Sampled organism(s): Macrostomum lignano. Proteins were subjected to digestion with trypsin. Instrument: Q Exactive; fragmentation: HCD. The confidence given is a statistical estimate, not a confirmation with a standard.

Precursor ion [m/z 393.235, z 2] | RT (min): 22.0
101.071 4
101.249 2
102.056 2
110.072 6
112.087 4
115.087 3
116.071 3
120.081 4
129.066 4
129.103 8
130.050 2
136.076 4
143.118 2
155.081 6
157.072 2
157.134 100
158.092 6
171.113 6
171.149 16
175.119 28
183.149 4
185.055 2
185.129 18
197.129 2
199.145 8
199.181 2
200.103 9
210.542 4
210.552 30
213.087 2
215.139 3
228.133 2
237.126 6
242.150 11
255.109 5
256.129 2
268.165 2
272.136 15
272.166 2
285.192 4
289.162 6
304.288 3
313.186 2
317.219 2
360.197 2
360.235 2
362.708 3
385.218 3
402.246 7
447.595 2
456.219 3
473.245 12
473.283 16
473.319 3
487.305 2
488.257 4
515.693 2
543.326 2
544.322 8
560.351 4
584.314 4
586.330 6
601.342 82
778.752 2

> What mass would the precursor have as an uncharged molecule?
Applying (m/z − 1.00728) × 2 yields 784.455 Da.

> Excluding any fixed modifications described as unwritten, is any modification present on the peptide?
Nope.

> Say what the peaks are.
int GA-CO = 101.071, imm(R-NH3) = 112.087, int GA = 129.066, int LG-CO = 143.118, a2 = 157.134, y1-NH3 = 158.092, int LG = 171.113, y1 = 175.119, b2 = 185.129, int GAA = 200.103, int IN = 228.133, b3 = 242.150, y2-NH3 = 272.136, a4 = 285.192, y2 = 289.162, b4 = 313.186, y3-NH3 = 385.218, y3 = 402.246, y4 = 473.283, y5 = 544.322, y6-NH3 = 584.314, y6 = 601.342

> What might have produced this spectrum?
ALGAAINR - 0.99

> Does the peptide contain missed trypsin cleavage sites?
No, none.